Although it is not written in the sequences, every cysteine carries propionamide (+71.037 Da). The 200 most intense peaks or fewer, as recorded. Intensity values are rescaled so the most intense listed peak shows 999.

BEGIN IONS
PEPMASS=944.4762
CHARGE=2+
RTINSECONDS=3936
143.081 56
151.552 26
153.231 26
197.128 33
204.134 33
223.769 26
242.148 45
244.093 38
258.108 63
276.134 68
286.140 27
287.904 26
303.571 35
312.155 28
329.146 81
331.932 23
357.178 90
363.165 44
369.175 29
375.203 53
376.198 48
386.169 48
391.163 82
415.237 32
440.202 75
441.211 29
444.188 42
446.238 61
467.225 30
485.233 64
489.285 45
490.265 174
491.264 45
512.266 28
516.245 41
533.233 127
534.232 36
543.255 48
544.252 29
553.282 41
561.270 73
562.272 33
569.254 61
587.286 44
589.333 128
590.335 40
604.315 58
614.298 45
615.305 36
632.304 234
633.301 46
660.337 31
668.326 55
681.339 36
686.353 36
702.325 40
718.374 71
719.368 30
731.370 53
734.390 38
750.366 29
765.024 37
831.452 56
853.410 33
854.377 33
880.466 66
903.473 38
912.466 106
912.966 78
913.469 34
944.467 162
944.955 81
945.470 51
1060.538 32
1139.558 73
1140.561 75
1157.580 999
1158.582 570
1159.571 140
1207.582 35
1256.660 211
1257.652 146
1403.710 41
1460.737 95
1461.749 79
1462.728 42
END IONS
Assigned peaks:
m/z 204.13: y2
m/z 490.27: y5
m/z 589.33: y6
m/z 718.37: y7
m/z 831.45: y8
m/z 1060.54: y10
m/z 1157.58: y11
m/z 1256.66: y12
m/z 1403.71: y13
m/z 1460.74: y14
m/z 143.08: b2
m/z 242.15: b3
m/z 357.18: b4
m/z 485.23: b6
m/z 632.30: b7
m/z 731.37: b8
m/z 415.24: y4-H2O
m/z 1139.56: y11-H2O
m/z 1140.56: y11-NH3
m/z 467.23: b6-H2O
m/z 614.30: b7-H2O
m/z 197.13: int VP
m/z 244.09: int DAG
m/z 276.13: int AGF
m/z 286.14: int AVD
m/z 375.20: int AGFV
m/z 391.16: int DAGF
m/z 569.25: int PNDLQ[+0.9840]
m/z 668.33: int PNDLQ[+0.9840]V
m/z 491.26: y5 iso1
m/z 590.34: y6 iso1
m/z 615.31: b7-H2O iso1
m/z 1158.58: y11 iso1
m/z 1257.65: y12 iso1
m/z 1461.75: y14 iso1
Top candidate: AAVDAGFVPNDLQ[+0.9840]VGQTGK
Confidence in the match: firm, 99%
Next best: none found
Formula: C82H130N22O29 | Precursor mass error: +0.2 ppm | Cleavages seen: 13 of 18 | Organism: Bos taurus | Residues the ladder does not order: N10-D11, G15-T17, G18-K19

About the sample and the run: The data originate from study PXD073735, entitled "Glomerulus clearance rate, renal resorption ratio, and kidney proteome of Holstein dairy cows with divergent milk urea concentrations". Organism: Bos taurus. Experimental condition: strain: German Holstein; material: kidney cortex and medulla; medium: total mixed ration, 15% crude protein. The proteins had been digested by trypsin. These spectra were measured on Q Exactive HF.